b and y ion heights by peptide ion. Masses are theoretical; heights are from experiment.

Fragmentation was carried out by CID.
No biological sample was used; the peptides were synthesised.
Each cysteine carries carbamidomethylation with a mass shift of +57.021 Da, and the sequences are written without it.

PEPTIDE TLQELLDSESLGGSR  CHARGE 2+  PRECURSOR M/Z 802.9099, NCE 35
• 1430.701 = 3 (b14)
• 1390.681 = 4 (y13)
• 1343.669 = 3 (b13)
• 1286.647 = 10 (b12)
• 1262.622 = 19 (y12)
• 1229.626 = 10 (b11)
• 1133.580 = 21 (y11)
• 1116.542 = 12 (b10)
• 1029.510 = 18 (b9)
• 1020.496 = 70 (y10)
• 907.412 = 100 (y9)
• 900.467 = 11 (b8)
• 813.435 = 9 (b7)
• 792.385 = 35 (y8)
• 752.386 = 2 (y14(2+))
• 705.353 = 23 (y7)
• 698.408 = 34 (b6)
• 695.844 = 48 (y13(2+))
• 631.815 = 1 (y12(2+))
• 585.324 = 24 (b5)
• 576.310 = 47 (y6)
• 567.293 = 14 (y11(2+))
• 510.751 = 1 (y10(2+))
• 489.278 = 20 (y5)
• 472.240 = 10 (b4)
• 454.209 = 5 (y9(2+))
• 396.696 = 1 (y8(2+))
• 376.194 = 42 (y4)
• 353.180 = 1 (y7(2+))
• 343.198 = 4 (b3)
• 319.172 = 12 (y3)
• 262.151 = 3 (y2)

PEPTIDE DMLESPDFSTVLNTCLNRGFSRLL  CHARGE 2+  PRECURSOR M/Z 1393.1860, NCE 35
• 1998.059 = 1 (y17)
• 1937.862 = 1 (b17)
• 1850.990 = 1 (y16)
• 1823.819 = 1 (b16)
• 1763.958 = 1 (y15)
• 1710.735 = 1 (b15)
• 1662.911 = 1 (y14)
• 1563.842 = 1 (y13)
• 1550.704 = 1 (b14)
• 1450.758 = 1 (y12)
• 1449.657 = 1 (b13)
• 1271.097 = 13 (b22(2+))
• 1235.668 = 2 (y10)
• 1222.530 = 2 (b11)
• 1213.610 = 3 (y21(2+))
• 1193.046 = 1 (b21(2+))
• 1149.530 = 29 (b20(2+))
• 1149.089 = 29 (y20(2+))
• 1123.461 = 1 (b10)
• 1105.573 = 6 (y19(2+))
• 1075.996 = 2 (b19(2+))
• 1075.637 = 2 (y9)
• 1057.047 = 7 (y18(2+))
• 1047.485 = 1 (b18(2+))
• 1022.414 = 1 (b9)
• 999.533 = 100 (y17(2+))
• 962.553 = 1 (y8)
• 935.382 = 4 (b8)
• 882.483 = 1 (y15(2+))
• 848.510 = 2 (y7)
• 831.959 = 3 (y14(2+))
• 788.313 = 1 (b7)
• 692.409 = 8 (y6)
• 673.286 = 1 (b6)
• 635.388 = 1 (y5)
• 576.233 = 1 (b5)
• 489.201 = 1 (b4)
• 488.319 = 1 (y4)
• 401.287 = 1 (y3)

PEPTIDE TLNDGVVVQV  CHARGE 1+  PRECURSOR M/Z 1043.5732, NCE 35
• 942.525 = 1 (y9)
• 926.494 = 100 (b9)
• 829.441 = 21 (y8)
• 798.436 = 96 (b8)
• 715.398 = 6 (y7)
• 699.367 = 59 (b7)
• 600.372 = 39 (y6)
• 600.299 = 39 (b6)
• 543.350 = 7 (y5)
• 501.230 = 2 (b5)
• 444.282 = 19 (y4)
• 444.209 = 19 (b4)
• 345.213 = 3 (y3)
• 329.182 = 2 (b3)

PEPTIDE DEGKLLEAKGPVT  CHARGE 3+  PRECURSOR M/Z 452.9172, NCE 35
• 1112.667 = 1 (y11)
• 1041.557 = 1 (b10)
• 984.536 = 1 (b9)
• 927.551 = 1 (y9)
• 856.441 = 7 (b8)
• 814.467 = 1 (y8)
• 785.404 = 8 (b7)
• 701.383 = 4 (y7)
• 656.361 = 10 (b6)
• 621.359 = 2 (y12(2+))
• 619.343 = 66 (b12(2+))
• 572.340 = 9 (y6)
• 569.809 = 2 (b11(2+))
• 556.837 = 100 (y11(2+))
• 543.277 = 3 (b5)
• 528.327 = 1 (y10(2+))
• 521.282 = 1 (b10(2+))
• 501.303 = 3 (y5)
• 492.772 = 3 (b9(2+))
• 430.193 = 2 (b4)
• 428.724 = 2 (b8(2+))
• 407.737 = 1 (y8(2+))
• 393.206 = 6 (b7(2+))
• 373.208 = 3 (y4)
• 351.195 = 1 (y7(2+))
• 328.684 = 4 (b6(2+))
• 316.187 = 1 (y3)
• 302.098 = 1 (b3)
• 286.674 = 1 (y6(2+))
• 245.077 = 17 (b2)
• 219.134 = 1 (y2)

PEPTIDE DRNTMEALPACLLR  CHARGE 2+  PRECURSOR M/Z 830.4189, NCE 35
• 1485.719 = 8 (b13)
• 1388.703 = 5 (y12)
• 1372.635 = 2 (b12)
• 1274.660 = 2 (y11)
• 1259.551 = 2 (b11)
• 1173.612 = 4 (y10)
• 1099.520 = 8 (b10)
• 1042.571 = 5 (y9)
• 1028.483 = 3 (b9)
• 931.430 = 13 (b8)
• 913.529 = 13 (y8)
• 842.492 = 5 (y7)
• 772.905 = 100 (y13(2+))
• 747.309 = 10 (b6)
• 743.363 = 10 (b13(2+))
• 729.408 = 19 (y6)
• 694.855 = 9 (y12(2+))
• 686.821 = 6 (b12(2+))
• 632.355 = 3 (y5)
• 630.279 = 10 (b11(2+))
• 618.266 = 2 (b5)
• 587.310 = 2 (y10(2+))
• 561.318 = 2 (y4)
• 550.264 = 1 (b10(2+))
• 487.226 = 3 (b4)
• 466.219 = 1 (b8(2+))
• 457.268 = 2 (y8(2+))
• 421.749 = 1 (y7(2+))
• 401.287 = 2 (y3)
• 386.178 = 2 (b3)
• 288.203 = 3 (y2)
• 272.135 = 2 (b2)

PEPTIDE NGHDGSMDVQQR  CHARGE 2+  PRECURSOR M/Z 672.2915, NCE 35
• 1229.533 = 1 (y11)
• 1172.511 = 1 (y10)
• 1169.464 = 2 (b11)
• 1041.405 = 2 (b10)
• 1035.452 = 27 (y9)
• 920.425 = 29 (y8)
• 913.347 = 4 (b9)
• 863.404 = 5 (y7)
• 814.278 = 12 (b8)
• 776.372 = 10 (y6)
• 699.252 = 4 (b7)
• 645.331 = 16 (y5)
• 615.270 = 13 (y11(2+))
• 586.759 = 100 (y10(2+))
• 585.236 = 1 (b11(2+))
• 568.211 = 3 (b6)
• 530.305 = 22 (y4)
• 481.179 = 2 (b5)
• 457.177 = 1 (b9(2+))
• 432.206 = 3 (y7(2+))
• 431.236 = 7 (y3)
• 424.158 = 11 (b4)
• 388.690 = 1 (y6(2+))
• 309.131 = 4 (b3)
• 303.178 = 2 (y2)

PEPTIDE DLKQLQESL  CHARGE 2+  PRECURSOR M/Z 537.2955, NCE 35
• 942.489 = 27 (b8)
• 855.457 = 60 (b7)
• 845.473 = 44 (y7)
• 726.414 = 80 (b6)
• 717.378 = 32 (y6)
• 598.356 = 67 (b5)
• 589.319 = 9 (y5)
• 485.272 = 9 (b4)
• 479.782 = 3 (y8(2+))
• 476.235 = 60 (y4)
• 471.748 = 100 (b8(2+))
• 428.232 = 20 (b7(2+))
• 423.240 = 4 (y7(2+))
• 363.711 = 3 (b6(2+))
• 357.213 = 11 (b3)
• 348.177 = 34 (y3)
• 299.682 = 1 (b5(2+))
• 243.140 = 1 (b4(2+))
• 229.118 = 16 (b2)
• 219.134 = 31 (y2)

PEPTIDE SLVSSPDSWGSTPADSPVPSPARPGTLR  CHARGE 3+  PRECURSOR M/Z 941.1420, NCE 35
• 1954.903 = 1 (b20)
• 1770.818 = 5 (b18)
• 1574.697 = 1 (b16)
• 1487.665 = 4 (b15)
• 1449.781 = 1 (y14)
• 1372.638 = 1 (b14)
• 1367.693 = 1 (y27(2+))
• 1334.754 = 8 (y13)
• 1324.154 = 2 (b27(2+))
• 1311.151 = 43 (y26(2+))
• 1247.722 = 2 (y12)
• 1204.548 = 5 (b12)
• 1188.577 = 3 (b24(2+))
• 1150.669 = 2 (y11)
• 1140.051 = 6 (b23(2+))
• 1126.059 = 9 (y22(2+))
• 1103.500 = 3 (b11)
• 1068.545 = 21 (y21(2+))
• 1051.601 = 2 (y10)
• 1025.029 = 23 (y20(2+))
• 1016.468 = 4 (b10)
• 959.447 = 7 (b9)
• 931.990 = 100 (y19(2+))
• 903.479 = 24 (y18(2+))
• 859.963 = 23 (y17(2+))
• 809.439 = 44 (y16(2+))
• 773.368 = 9 (b8)
• 770.463 = 3 (y7)
• 725.394 = 2 (y14(2+))
• 699.426 = 4 (y6)
• 686.336 = 3 (b7)
• 667.881 = 40 (y13(2+))
• 624.365 = 13 (y12(2+))
• 571.309 = 10 (b6)
• 543.325 = 7 (y5)
• 526.304 = 31 (y10(2+))
• 477.778 = 1 (y9(2+))
• 474.256 = 11 (b5)
• 446.272 = 2 (y4)
• 434.262 = 2 (y8(2+))
• 387.224 = 4 (b4)
• 350.217 = 1 (y6(2+))
• 300.192 = 7 (b3)
• 288.203 = 1 (y2)
• 272.166 = 1 (y5(2+))